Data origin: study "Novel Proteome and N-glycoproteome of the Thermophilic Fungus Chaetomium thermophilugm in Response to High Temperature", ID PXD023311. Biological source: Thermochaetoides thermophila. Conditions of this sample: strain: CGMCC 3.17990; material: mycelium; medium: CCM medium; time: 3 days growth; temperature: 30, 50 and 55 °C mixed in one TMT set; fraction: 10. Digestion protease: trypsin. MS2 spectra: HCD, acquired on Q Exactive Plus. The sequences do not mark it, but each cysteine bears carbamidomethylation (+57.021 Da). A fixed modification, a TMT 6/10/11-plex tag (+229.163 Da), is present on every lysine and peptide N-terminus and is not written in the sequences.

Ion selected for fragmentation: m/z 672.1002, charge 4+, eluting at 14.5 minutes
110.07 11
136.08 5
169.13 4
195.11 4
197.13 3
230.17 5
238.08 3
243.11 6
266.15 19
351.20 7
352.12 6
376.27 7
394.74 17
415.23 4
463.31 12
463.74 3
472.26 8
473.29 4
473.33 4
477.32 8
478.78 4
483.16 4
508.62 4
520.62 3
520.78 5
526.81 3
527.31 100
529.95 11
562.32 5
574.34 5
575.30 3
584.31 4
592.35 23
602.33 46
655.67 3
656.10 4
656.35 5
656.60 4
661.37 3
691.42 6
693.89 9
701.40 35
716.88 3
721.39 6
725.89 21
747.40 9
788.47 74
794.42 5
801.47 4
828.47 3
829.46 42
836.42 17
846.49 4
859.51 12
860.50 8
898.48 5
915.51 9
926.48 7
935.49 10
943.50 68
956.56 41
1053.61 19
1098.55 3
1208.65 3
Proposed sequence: KFM[Oxidation]QNPTEHYVDEDTK
ID confidence: 0.99
PTMs: oxidation on M3
Molecular formula: C110[13C]12H188N25[15N]3O37S
Calculated mass: 2684.3725 Da
Error: -0.3 ppm
Bonds covered: 10 of 15
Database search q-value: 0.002
Species: Chaetomium thermophilum
Observed mass: 2684.372 Da
Annotation:
110.07 → immonium H
136.08 → immonium Y
230.17 → intact tag
376.27 → y1
477.32 → y2
529.95 → b9+++
562.32 → b5++
574.34 → y3-H2O
584.31 → b10+++
592.35 → y3
602.33 → b6-NH3++
655.67 → b12+++
656.10 → prec-CH4SO++++
656.35 → prec-CH4SO++++ iso1
656.60 → prec-CH4SO++++ iso2
661.37 → b7++
716.88 → b8-H2O++
721.39 → y4
725.89 → b8++
794.42 → b9++
836.42 → y5
935.49 → y6
1098.55 → y7